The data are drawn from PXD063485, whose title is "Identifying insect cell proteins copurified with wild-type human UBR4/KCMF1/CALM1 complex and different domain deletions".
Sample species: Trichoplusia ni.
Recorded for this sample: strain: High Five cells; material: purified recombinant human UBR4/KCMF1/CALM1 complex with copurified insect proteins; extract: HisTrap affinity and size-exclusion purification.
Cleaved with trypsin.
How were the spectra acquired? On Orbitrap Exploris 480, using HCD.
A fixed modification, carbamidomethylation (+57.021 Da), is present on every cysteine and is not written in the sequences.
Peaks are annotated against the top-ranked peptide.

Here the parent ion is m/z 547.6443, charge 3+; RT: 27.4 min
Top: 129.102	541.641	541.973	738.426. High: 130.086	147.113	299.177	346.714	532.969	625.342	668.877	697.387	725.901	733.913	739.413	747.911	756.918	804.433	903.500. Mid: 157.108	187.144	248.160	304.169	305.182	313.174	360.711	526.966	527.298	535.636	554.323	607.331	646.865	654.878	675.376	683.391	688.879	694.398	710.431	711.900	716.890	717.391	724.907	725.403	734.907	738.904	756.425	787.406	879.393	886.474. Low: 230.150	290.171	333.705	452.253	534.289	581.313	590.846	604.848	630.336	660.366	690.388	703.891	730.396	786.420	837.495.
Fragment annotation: y1 = 147.113; y2 = 248.160; y3 = 305.182; y5 = 534.289; y6 = 690.388; y7 = 804.433; y8 = 903.500; y8(2+) = 452.253; b6 = 625.342; b6(2+) = 313.174; b7 = 738.426; b8 = 837.495; b10(2+) = 554.323; b11(2+) = 604.848; b12(2+) = 668.877; b13(2+) = 697.387; b14(2+) = 747.911; y1-18 = 129.102; y1-17 = 130.086; y2-18 = 230.150; y7-18 = 786.420; y7-17 = 787.406; y8-17 = 886.474; y14-18(2+) = 733.913; b6-18 = 607.331; b6-18(2+) = 304.169; b7-18(2+) = 360.711; b12-17(2+) = 660.366; b13-17(2+) = 688.879; b14-18(2+) = 738.904; a7 = 710.431; precursor-18(3+) = 541.641; precursor-17(3+) = 541.973
Possible identities:
#1 RQVGT[Dehydrated]TLVNRTQGTK - 45%
#2 RQVGTT[Dehydrated]LVNRTQGTK - 45%
#3 something else - 10%
The doubt is over which residue is modified.
Source protein: Small ribosomal subunit protein eS1 (LOC113498677, A0A7E5W2S7)
Location: 42-56